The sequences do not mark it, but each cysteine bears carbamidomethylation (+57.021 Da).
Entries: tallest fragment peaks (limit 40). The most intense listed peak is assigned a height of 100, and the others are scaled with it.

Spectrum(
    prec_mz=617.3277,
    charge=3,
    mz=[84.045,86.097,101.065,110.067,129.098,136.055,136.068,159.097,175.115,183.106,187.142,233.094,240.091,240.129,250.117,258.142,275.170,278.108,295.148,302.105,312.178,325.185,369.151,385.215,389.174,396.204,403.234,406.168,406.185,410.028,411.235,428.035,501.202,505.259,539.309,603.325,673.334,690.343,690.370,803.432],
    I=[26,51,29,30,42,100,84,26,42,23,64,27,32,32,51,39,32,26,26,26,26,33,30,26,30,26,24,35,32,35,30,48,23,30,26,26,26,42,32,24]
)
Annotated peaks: 275.17 [y2 +QK]; 403.23 [y3 +Q]; 690.34 [y6 +SAE]; 803.43 [y7 +I]; 278.11 [b2 +NY]; 406.17 [b3 +Q]; 258.14 [y2-NH3]; 673.33 [b6-H2O]; 250.12 [a2]; 84.05 [imm. E-H2O]; 86.10 [imm. L/I]
Peptide candidates:
1. NYQVSVVGVTISAEQQK [0.90]
Modifications: none
Chemical formula: C80H132N22O28
Matched intensity: 27%
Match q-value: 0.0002
Measured neutral mass: 1848.961 Da
Residues the ladder does not order: N1-Y2, V4-T10, S12-E14, Q16-K17

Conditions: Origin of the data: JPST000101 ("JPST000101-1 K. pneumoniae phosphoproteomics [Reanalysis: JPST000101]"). Sample source (organism): Klebsiella pneumoniae. Sample conditions: extract: phosphopeptide enrichment. The proteins were cleaved with trypsin. The mass spectrometer was TripleTOF 5600.